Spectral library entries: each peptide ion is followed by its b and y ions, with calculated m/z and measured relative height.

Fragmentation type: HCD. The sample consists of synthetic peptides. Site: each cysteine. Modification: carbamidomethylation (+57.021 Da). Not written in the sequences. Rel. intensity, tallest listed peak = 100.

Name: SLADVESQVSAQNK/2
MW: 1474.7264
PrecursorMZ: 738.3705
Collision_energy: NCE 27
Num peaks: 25
147.11 7 y1
201.12 100 b2
261.16 28 y2
272.16 28 b3
387.19 69 b4
389.21 19 y3
460.25 33 y4
486.26 29 b5
495.75 1 y9²⁺
545.28 4 y10²⁺
547.28 80 y5
615.30 13 b6
638.31 7 y12²⁺
646.35 38 y6
702.33 4 b7
774.41 16 y7
830.39 7 b8
861.44 66 y8
929.46 8 b9
990.49 85 y9
1016.49 3 b10
1089.55 24 y10
1204.58 29 y11
1215.59 1 b12
1275.62 30 y12

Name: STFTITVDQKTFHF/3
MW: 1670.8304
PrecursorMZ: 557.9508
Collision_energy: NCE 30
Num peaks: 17
189.09 74 b2
303.15 40 y2
340.18 37 y5²⁺
404.21 11 y6²⁺
437.20 23 b4
461.72 17 y7²⁺
511.26 26 y8²⁺
551.26 29 y4
561.78 100 y9²⁺
618.32 80 y10²⁺
668.85 86 y11²⁺
679.36 20 y5
742.38 74 y12²⁺
807.41 23 y6
922.44 69 y7
1021.51 34 y8
1122.56 63 y9

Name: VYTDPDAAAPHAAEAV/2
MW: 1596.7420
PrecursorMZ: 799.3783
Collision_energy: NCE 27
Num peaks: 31
118.09 3 y1
189.12 6 y2
263.14 100 b2
318.17 2 y3
364.19 21 b3
383.20 2 y8²⁺
454.24 3 y10²⁺
460.24 2 y5
479.21 28 b4
560.28 62 y12²⁺
576.27 2 b5
597.30 7 y6
617.79 6 y13²⁺
668.31 3 y14²⁺
691.29 3 b6
694.35 57 y7
705.32 4 b14²⁺
740.84 6 b15²⁺
749.84 5 y15²⁺
762.33 5 b7
765.39 24 y8
833.37 6 b8
836.43 17 y9
904.40 4 b9
907.46 15 y10
1022.49 9 y11
1119.54 85 y12
1234.57 18 y13
1280.59 2 b13
1335.62 32 y14
1498.68 2 y15

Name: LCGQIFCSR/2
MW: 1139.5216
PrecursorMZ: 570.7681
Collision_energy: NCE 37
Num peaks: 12
175.12 19 y1
262.15 11 y2
274.12 15 b2
285.13 4 y4²⁺
331.14 3 b3
422.18 17 y3
459.20 4 b4
569.25 54 y4
682.33 35 y5
810.39 15 y6
867.41 100 y7
1027.44 23 y8